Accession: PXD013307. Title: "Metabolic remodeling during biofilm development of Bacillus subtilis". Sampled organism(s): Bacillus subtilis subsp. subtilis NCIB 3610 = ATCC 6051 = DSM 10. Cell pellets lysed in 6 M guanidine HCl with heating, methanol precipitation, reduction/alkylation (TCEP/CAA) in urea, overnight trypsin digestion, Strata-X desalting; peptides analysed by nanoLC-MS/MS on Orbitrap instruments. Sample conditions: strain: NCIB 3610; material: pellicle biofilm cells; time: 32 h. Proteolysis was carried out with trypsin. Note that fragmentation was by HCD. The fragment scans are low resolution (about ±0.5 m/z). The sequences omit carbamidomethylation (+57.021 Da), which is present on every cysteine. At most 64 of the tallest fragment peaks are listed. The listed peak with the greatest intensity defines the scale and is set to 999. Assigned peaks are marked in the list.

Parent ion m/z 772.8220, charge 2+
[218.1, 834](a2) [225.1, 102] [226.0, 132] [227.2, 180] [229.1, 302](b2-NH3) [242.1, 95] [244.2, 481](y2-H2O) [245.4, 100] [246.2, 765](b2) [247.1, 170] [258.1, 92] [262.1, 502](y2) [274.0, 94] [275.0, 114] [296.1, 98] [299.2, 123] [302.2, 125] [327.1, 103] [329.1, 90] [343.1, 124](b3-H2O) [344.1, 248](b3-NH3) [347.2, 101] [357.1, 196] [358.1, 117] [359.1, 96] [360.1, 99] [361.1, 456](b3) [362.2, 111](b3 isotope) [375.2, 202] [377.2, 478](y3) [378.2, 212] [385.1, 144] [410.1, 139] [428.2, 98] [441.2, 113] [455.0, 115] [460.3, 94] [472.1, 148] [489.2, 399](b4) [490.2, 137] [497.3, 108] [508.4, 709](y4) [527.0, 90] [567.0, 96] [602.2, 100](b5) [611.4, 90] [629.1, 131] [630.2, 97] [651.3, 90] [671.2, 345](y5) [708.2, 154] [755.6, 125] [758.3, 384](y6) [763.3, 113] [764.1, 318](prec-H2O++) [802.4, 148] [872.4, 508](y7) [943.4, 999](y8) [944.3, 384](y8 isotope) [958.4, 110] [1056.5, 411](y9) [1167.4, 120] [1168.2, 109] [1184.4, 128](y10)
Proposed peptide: NMDQIANSYMDDK
Match confidence: 0.99
Modified residues: none
Calculated mass: 1543.6283 Da
Precursor mass error: +0.7 ppm
Intensity explained: 63%
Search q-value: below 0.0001
Protein match: Alkaline phosphatase 4 (phoA, P19406)
Protein positions: 174-186
Taxon: Bacillus subtilis
Observed mass: 1543.629 Da
Residues the ladder does not order: N1-M2, D12-K13